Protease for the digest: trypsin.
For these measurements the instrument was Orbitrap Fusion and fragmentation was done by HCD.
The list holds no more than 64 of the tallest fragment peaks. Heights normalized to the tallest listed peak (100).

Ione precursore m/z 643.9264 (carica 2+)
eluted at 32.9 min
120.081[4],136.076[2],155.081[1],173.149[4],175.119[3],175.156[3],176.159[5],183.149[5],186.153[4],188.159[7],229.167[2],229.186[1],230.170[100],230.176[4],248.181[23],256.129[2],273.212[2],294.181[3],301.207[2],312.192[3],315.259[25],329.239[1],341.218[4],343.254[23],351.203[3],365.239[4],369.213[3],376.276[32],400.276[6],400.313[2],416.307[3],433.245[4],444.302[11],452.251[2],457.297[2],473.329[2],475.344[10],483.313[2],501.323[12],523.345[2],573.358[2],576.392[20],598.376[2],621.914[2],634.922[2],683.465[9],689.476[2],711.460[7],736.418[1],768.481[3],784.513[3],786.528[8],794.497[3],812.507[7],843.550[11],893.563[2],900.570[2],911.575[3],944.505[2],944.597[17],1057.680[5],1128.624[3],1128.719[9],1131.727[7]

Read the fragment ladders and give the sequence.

At charge 2+, a precursor m/z of 643.9264 gives a neutral mass of 1285.838 Da.

y series | from C-terminus | start H2O + H+ (19.018):
y1 376.276: +357.258 = K(+229.16)
y2 475.344: +99.068 = V
y3 576.392: +101.048 = T
y4 689.476: +113.084 = L/I
y5 786.528: +97.052 = P
y6 843.550: +57.022 = G
y7 944.597: +101.047 = T
Taking the last y ion from MH+ leaves 342.25 = L/I with the terminal +229.16

b series | from N-terminus | start H+ (1.007):
b1 343.254: +342.247 = L/I with the terminal +229.16
b2 444.302: +101.048 = T
b3 501.323: +57.021 = G
b4 598.376: +97.053 = P
b5 711.460: +113.084 = L/I
b6 812.507: +101.047 = T
b7 911.575: +99.068 = V
Subtract the last b ion from the whole peptide (MH+, less water): 357.26 = K(+229.16)

The spectrum is assigned to (tmt)-ITGPITVK(tmt), calculated mass 1285.838 Da. The ladders do not distinguish L from I.

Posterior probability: 99%
Peak identities:
155.081 internal GP
230.170 cleaved tag
256.129 internal TGP
294.181 internal PIT-H2O
312.192 internal PIT
315.259 a1
343.254 b1
369.213 internal TGPI
376.276 y1
416.307 a2
444.302 b2
473.329 a3
475.344 y2
483.313 b3-H2O
501.323 b3
576.392 y3
598.376 b4
634.922 p-H2O++
683.465 a5
689.476 y4
711.460 b5
784.513 a6
786.528 y5
794.497 b6-H2O
812.507 b6
843.550 y6
893.563 b7-H2O
911.575 b7
944.597 y7